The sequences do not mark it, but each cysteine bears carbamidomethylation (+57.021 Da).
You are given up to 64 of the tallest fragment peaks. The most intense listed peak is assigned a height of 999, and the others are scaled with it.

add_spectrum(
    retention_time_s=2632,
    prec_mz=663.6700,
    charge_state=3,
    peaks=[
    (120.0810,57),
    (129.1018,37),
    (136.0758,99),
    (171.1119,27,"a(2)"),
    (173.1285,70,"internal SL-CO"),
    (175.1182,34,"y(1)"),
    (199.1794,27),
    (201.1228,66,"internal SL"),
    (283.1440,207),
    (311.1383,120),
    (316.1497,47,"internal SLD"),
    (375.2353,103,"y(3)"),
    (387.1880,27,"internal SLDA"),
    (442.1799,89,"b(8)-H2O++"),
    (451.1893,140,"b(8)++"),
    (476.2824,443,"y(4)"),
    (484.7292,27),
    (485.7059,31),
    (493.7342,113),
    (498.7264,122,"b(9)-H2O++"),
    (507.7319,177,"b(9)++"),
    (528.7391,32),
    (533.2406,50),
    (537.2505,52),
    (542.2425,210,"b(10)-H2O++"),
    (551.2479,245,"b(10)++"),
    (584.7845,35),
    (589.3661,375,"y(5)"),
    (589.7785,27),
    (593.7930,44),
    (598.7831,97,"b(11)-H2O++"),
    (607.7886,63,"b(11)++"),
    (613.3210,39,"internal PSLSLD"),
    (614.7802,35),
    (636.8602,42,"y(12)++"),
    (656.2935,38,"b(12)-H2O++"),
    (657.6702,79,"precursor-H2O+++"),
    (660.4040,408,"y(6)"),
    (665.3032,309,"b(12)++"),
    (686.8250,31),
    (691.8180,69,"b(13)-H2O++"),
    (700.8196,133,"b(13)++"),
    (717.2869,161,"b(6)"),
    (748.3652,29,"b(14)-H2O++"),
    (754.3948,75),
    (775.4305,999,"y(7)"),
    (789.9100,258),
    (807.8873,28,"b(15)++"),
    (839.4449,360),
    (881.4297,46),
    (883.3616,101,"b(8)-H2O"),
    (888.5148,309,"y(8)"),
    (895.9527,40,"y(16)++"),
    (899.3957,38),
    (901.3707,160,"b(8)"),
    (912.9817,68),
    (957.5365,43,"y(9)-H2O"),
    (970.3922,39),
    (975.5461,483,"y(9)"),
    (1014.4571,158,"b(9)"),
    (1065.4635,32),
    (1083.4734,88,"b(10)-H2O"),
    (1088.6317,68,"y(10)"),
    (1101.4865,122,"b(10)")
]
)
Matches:
1. TPDKCDPSLSLDAITSLR 99%
Modifications: only the fixed ones; Theoretical neutral mass: 1987.9885 Da; Matched intensity: 76%; Bond coverage: 11 of 17; Measured neutral mass: 1987.988 Da

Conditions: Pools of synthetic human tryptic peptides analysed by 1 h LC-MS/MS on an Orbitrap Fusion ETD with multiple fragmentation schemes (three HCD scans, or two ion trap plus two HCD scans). The sample: run type: standard. Fragmentation type: HCD. No biological sample was used; the peptides were synthesised.